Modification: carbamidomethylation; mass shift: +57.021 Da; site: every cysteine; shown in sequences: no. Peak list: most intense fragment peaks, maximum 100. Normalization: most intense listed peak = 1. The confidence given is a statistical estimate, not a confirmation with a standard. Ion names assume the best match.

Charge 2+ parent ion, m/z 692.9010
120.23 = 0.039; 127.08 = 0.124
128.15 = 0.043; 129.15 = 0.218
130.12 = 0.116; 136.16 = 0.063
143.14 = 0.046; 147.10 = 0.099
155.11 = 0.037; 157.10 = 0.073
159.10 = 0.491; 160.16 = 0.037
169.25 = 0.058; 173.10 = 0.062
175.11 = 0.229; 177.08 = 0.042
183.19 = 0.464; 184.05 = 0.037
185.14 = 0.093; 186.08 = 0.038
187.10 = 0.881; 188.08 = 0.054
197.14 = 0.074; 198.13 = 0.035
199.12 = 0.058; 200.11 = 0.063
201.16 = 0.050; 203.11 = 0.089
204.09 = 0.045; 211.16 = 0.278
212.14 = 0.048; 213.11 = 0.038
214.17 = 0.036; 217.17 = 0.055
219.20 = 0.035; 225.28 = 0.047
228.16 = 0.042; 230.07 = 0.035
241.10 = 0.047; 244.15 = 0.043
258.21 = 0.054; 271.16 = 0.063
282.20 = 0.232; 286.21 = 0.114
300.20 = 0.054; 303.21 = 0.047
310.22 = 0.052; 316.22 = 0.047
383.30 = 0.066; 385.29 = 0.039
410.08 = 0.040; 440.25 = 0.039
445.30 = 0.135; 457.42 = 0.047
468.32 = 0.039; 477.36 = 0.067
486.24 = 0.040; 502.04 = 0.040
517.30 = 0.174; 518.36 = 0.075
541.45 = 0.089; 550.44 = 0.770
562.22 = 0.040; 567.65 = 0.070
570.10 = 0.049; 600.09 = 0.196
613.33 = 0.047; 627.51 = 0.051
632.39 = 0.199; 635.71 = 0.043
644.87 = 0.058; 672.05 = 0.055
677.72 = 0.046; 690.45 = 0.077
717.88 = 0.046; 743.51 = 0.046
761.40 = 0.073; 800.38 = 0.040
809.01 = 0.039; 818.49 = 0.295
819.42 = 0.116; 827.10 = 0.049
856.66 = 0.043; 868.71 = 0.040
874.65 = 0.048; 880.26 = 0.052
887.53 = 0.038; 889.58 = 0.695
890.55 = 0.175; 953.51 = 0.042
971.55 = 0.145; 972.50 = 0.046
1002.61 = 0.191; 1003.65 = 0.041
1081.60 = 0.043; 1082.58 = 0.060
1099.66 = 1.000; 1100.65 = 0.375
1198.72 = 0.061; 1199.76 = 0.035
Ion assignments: 147.10 = y1 +K, 303.21 = y2 +R, 517.30 = y4 +TL, 632.39 = y5 +D, 818.49 = y6 +W, 889.58 = y7 +A, 445.30 = y7++, 1002.61 = y8 +I, 1099.66 = y9 +P, 550.44 = y9++, 1198.72 = y10 +V, 600.09 = y10++, 187.10 = b2 +SV, 286.21 = b3 +V, 383.30 = b4 +P, 1082.58 = b10, 129.15 = y1-H2O, 800.38 = y6-H2O, 1081.60 = y9-H2O, 541.45 = y9-H2O++, 258.21 = a3, 468.32 = a5, 518.36 = y4 iso1, 819.42 = y6 iso1, 890.55 = y7 iso1, 1003.65 = y8 iso1, 1100.65 = y9 iso1, 1199.76 = y10 iso1
Peptide: SVVPIAWDTLRK
Posterior probability: 99%
Other contenders: -
Modified residues: none
Mass error: +0.0 ppm
Bonds covered: 9 of 11
Protein match: 4-hydroxy-tetrahydrodipicolinate synthase (dapA, I7G0H6)
Position in protein: 149-160
Order not shown by the fragments: S1-V2, T9-L10

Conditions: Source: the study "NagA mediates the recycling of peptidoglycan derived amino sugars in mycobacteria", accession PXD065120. Biological source: Mycolicibacterium smegmatis. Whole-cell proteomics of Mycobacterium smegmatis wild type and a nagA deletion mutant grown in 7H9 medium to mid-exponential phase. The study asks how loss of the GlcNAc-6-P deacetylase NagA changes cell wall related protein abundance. Conditions of this sample: material: whole cells; medium: Middlebrook 7H9; time: mid-exponential phase (OD600 0.8); genotype: wild type. Cleavage enzyme: trypsin. Acquisition instrument: Orbitrap Fusion. Expect fragment mass errors of up to 0.5 m/z.